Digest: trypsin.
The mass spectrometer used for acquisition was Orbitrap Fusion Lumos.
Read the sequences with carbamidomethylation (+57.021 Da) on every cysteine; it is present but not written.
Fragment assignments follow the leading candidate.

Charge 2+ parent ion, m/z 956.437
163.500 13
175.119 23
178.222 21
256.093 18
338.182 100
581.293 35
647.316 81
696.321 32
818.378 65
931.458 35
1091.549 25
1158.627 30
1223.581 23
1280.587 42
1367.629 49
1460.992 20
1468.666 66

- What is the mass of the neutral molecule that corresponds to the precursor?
  Applying (m/z − 1.00728) × 2 yields 1910.859 Da.

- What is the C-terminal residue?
  That is arginine (R).

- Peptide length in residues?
  18 residues long.

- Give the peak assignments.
  338.182: y2
647.316: y5
1468.666: y13
818.378: y7
1367.629: y12
1280.587: y11
931.458: y8
1223.581: y10
175.119: y1

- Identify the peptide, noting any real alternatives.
  VDSAATSGYEIGNPPDYR, high

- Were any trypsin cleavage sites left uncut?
  None.